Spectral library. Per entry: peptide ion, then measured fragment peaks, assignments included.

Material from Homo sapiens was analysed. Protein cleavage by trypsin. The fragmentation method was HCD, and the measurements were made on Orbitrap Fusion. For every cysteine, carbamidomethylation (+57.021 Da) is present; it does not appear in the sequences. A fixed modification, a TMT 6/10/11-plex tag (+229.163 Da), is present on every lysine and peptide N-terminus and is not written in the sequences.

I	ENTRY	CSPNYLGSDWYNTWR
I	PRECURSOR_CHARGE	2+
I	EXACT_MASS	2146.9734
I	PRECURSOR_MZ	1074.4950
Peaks
102.825/2.6;
102.829/2.4;
119.388/8.7;
119.393/3.8;
119.443/11.0;
119.449/4.4;
135.950/2.6;
136.075/4.9 imm. Y;
158.092/3.0 y1-NH3;
159.091/14.9 imm. W;
173.149/4.0;
173.452/8.9;
173.462/23.6;
175.119/20.8 y1;
176.159/2.9;
188.160/2.3;
212.103/3.0 internal-PN;
230.170/34.2 cleaved tag;
319.368/2.0;
327.144/2.1;
344.171/10.5 y2-NH3;
361.198/11.6 y2;
362.206/23.3 a1;
375.166/3.6 internal-PNY;
386.223/3.9;
390.200/55.5 b1;
405.204/2.1;
405.236/2.5;
445.220/3.5 y3-NH3;
449.237/25.8 a2;
459.222/2.9 b2-H2O;
462.245/6.0 y3;
476.227/2.6;
477.233/49.5 b2;
559.260/7.3 y4-NH3;
576.289/4.6 y4;
591.313/2.9;
660.333/4.1 a4;
688.330/21.8 b4;
705.313/3.4;
722.319/3.7 y5-NH3;
739.352/7.5 y5;
747.333/2.5;
764.349/2.2;
823.397/20.5 a5;
851.393/26.7 b5;
908.406/2.7 y6-NH3;
925.432/100.0 y6;
936.480/4.5 a6;
964.477/27.3 b6;
1019.984/4.4;
1021.501/11.4 b7;
1023.437/4.3 y7-NH3;
1028.985/6.0;
1040.456/5.2 y7;
1050.983/2.1;
1051.986/2.8;
1052.482/6.0;
1059.487/6.7;
1065.484/12.5 precursor-H2O(2+);
1065.987/33.0 precursor-NH3(2+);
1108.530/7.8 b8;
1127.484/6.1 y8;
1151.570/2.3;
1167.483/2.1 y9-NH3;
1184.511/38.6 y9;
1206.534/4.1 b9-NH3;
1222.554/4.0;
1223.555/63.7 b9;
1228.637/2.1;
1297.598/18.8 y10;
1381.624/2.8;
1382.653/2.9;
1409.639/10.5 b10;
1443.640/2.3 y11-NH3;
1460.669/10.3 y11;
1540.654/2.1;
1544.705/3.4 a11;
1557.672/3.7 y12-NH3;
1572.704/5.2 b11;
1573.688/6.9;
1574.713/4.9 y12;
1585.661/3.0;
1654.724/3.2 y13-NH3;
1670.740/3.2;
1671.752/45.3 y13;
1686.740/6.2 b12;
1740.786/2.2 y14-H2O;
1741.764/4.3 y14-NH3;
1758.787/20.5 y14;
1901.831/2.5;
1918.817/12.0;
1928.352/3.9;
1929.304/2.4;
1929.624/2.3;
1955.807/2.7;
1972.831/3.5;
1973.825/5.8;
1989.851/10.1;
1990.851/30.9
How sure: very strong